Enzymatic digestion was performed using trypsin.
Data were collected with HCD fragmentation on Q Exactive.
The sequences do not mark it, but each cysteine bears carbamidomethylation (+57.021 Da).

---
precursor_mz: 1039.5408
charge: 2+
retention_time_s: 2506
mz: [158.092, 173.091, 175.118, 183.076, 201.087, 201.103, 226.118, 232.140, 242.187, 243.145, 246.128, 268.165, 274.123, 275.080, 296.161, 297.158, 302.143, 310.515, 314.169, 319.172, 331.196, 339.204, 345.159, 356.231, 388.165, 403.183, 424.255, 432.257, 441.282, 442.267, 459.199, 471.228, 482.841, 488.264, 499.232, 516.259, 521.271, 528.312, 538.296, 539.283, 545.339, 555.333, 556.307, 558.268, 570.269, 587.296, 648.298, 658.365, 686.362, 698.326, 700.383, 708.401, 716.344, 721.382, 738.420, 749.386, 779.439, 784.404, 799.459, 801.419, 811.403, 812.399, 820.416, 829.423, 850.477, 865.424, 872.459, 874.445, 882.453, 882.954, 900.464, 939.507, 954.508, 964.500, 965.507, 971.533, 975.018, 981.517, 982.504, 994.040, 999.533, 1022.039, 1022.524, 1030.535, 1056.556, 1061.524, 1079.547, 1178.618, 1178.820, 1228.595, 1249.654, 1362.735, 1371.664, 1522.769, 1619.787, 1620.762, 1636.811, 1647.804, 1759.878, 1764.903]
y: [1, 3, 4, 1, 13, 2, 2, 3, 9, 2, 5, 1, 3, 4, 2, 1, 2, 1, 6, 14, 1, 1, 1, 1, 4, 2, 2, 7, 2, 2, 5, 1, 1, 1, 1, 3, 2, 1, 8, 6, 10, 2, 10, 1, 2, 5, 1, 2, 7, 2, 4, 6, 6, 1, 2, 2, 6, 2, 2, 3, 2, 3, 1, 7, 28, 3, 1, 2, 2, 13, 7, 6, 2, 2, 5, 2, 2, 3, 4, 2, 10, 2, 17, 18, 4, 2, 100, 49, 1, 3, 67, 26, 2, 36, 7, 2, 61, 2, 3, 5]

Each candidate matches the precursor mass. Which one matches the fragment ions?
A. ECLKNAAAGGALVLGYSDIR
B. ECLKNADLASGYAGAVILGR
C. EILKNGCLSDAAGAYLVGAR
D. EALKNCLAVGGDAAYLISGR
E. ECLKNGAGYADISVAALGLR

D, namely EALKNCLAVGGDAAYLISGR. Compare the matched b and y ions: 4 for A, 6 for B, 2 for C, 30 for D and 3 for E.

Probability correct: 99%
Peaks accounted for: y1-NH3 = 158.092; a2 = 173.091; y1 = 175.118; b2-H2O = 183.076; b2 = 201.087; y2 = 232.140; int. LK = 242.187; int. KN = 243.145; int. CL-CO = 246.128; int. CL = 274.123; int. NC = 275.080; b3-H2O = 296.161; y3-NH3 = 302.143; b3 = 314.169; y3 = 319.172; int. CLA = 345.159; int. LKN = 356.231; int. NCL = 388.165; b4-H2O = 424.255; y4 = 432.257; b4 = 442.267; int. NCLA = 459.199; int. LKNC = 516.259; y5-NH3 = 528.312; b5-H2O = 538.296; b5-NH3 = 539.283; y5 = 545.339; b5 = 556.307; b6-H2O = 698.326; y6 = 708.401; b6 = 716.344; y7 = 779.439; b7-H2O = 811.403; b7-NH3 = 812.399; b7 = 829.423; y8 = 850.477; a8 = 872.459; y17-NH3++ = 874.445; b8-H2O = 882.453; y17++ = 882.954; b8 = 900.464; y18++ = 939.507; y9 = 965.507; a9 = 971.533; y19++ = 975.018; b9-H2O = 981.517; b9-NH3 = 982.504; b9 = 999.533; y10 = 1022.524; prec-H2O++ = 1030.535; b10 = 1056.556; y11-H2O = 1061.524; y11 = 1079.547; y12 = 1178.618; b12 = 1228.595; y13 = 1249.654; y14 = 1362.735; y15 = 1522.769; y16-NH3 = 1619.787; y16 = 1636.811; y17 = 1764.903